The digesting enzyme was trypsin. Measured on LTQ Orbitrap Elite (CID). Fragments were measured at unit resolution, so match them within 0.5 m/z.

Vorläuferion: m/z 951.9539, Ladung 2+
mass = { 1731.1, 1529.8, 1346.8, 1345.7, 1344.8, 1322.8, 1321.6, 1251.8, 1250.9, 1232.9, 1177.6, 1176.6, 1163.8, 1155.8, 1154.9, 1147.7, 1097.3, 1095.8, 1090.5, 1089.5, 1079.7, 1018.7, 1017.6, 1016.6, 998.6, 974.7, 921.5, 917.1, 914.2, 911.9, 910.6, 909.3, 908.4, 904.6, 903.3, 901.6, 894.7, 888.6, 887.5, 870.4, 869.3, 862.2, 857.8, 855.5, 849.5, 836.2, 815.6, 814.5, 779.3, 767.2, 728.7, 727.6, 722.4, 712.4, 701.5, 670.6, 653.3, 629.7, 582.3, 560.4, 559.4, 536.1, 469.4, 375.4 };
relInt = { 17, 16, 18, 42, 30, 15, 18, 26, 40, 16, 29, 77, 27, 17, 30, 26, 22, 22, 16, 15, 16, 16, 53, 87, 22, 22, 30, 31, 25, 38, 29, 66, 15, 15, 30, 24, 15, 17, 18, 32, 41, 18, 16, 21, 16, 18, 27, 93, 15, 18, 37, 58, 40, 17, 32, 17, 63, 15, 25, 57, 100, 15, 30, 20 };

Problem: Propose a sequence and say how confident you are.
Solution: [-17.0265]-QIDELASFSDSPAPSVTR (confidence 99%)

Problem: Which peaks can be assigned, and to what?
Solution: 375.4 y3; 469.4 b4; 559.4 y5; 582.3 b5; 653.3 b6; 712.4 a7; 722.4 b7-H2O; 727.6 y7; 814.5 y8; 815.6 y8 13C; 887.5 b8; 974.7 b9; 998.6 y10-H2O; 1016.6 y10; 1017.6 y10 13C; 1089.5 b10; 1163.8 y11; 1176.6 b11; 1177.6 b11 13C; 1250.9 y12; 1251.8 y12 13C; 1321.6 y13; 1322.8 y13 13C; 1344.8 b13

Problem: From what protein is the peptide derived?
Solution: Ureidoglycolate hydrolase (LOC123110500, A0A3B6LGN4, Triticum aestivum), residues 95 to 112; the same sequence is also encoded elsewhere (other genes: 3).

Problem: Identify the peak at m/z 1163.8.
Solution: The peak at m/z 1163.8 is assigned to y11, which represents the last 11 residues (FSDSPAPSVTR), charge 1+.

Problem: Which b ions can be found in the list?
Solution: b4, b5, b6, b8, b9, b10, b11 and b13.